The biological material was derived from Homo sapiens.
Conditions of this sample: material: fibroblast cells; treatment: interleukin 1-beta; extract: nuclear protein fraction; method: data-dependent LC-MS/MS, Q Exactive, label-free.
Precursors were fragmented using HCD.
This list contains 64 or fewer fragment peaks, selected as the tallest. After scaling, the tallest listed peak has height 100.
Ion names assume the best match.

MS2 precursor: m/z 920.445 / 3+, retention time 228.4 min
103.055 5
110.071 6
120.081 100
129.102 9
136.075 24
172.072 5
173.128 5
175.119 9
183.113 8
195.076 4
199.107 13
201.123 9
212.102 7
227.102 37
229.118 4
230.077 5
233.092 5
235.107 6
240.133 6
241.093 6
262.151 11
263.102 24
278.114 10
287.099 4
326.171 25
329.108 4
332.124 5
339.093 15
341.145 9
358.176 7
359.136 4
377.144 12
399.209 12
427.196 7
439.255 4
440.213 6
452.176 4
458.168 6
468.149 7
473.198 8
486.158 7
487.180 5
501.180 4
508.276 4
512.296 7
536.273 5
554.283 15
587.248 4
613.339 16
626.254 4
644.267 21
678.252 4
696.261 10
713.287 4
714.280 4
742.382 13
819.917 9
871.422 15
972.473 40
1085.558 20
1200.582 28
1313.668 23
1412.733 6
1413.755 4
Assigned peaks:
ion	m/z
y1 +R	175.119
y2 +S	262.151
y3 +H	399.209
y4 +L	512.296
y5 +T	613.339
y6 +E	742.382
y7 +E	871.422
y8 +T	972.473
y9 +I	1085.558
y10 +D	1200.582
y11 +L	1313.668
y12 +V	1412.733
y14^2 +PE	819.917
b3 +(pyro)-QVF	358.176
b4 +D	473.198
b5 +N	587.248
b6 +G	644.267
b3-NH3	341.145
b6-H2O	626.254
b7-H2O	713.287
a2	183.113
NG internal	172.072
SI-CO internal	173.128
PE-CO internal	199.107
SI internal	201.123
NP internal	212.102
PE internal	227.102
EV internal	229.118
DN internal	230.077
FD-CO internal	235.107
FD internal	263.102
YN internal	278.114
DNG internal	287.099
PEV internal	326.171
FDN internal	377.144
PEVL internal	439.255
NPEV internal	440.213
PEVLD internal	554.283
imm H	110.071
imm F	120.081
imm Y	136.075
Hits: {"(pyro)-QVFDNGSIYNPEVLDITEETLHSR": "99%"}
PTMs: cyclisation to pyroglutamate on the N-terminus
Theoretical neutral mass: 2758.3086 Da
Bond coverage: 17 of 23
Organism: Homo sapiens
Observed mass: 2758.313 Da
Stretches of unproven order: Q1-F3, S7-N10, P11-E12